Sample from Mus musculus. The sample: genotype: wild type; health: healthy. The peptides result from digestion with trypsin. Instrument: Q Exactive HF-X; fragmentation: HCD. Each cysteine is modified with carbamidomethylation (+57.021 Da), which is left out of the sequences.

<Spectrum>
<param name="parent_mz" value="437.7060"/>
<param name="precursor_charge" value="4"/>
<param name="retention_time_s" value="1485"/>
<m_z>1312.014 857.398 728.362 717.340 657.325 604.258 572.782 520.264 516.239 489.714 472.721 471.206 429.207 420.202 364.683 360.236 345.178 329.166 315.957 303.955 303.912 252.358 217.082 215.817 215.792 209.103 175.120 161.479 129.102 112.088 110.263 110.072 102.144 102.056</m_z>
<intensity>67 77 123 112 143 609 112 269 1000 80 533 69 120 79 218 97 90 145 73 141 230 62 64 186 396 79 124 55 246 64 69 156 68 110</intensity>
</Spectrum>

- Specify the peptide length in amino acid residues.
  Peptide length = 16 residues.

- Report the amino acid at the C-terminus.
  Residue: arginine (R).

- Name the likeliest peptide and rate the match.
  GDKTSDLSSEAHCGKR (very high, 99%)

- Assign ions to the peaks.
  102.056 is imm. E; 110.072 is imm. H; 112.088 is imm. R-NH3; 175.120 is y1; 209.103 is internal-AH; 217.082 is internal-SE; 329.166 is y5^2; 345.178 is internal-DKT; 360.236 is y3; 364.683 is y6^2; 420.202 is y7-H2O^2; 429.207 is y7^2; 472.721 is y8^2; 516.239 is y9^2; 520.264 is y4; 572.782 is y10^2; 604.258 is b6; 657.325 is y5; 717.340 is b7; 728.362 is y6; 857.398 is y7

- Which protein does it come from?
  Leucine zipper protein 1 (Luzp1, Q8R4U7), residues 528 to 543 (shared; other genes: 1).

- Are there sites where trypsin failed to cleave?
  Number missed: 2, directly after K3 and K15.

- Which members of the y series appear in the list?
  y1, y3, y4, y5, y6, y7, y8, y9 and y10.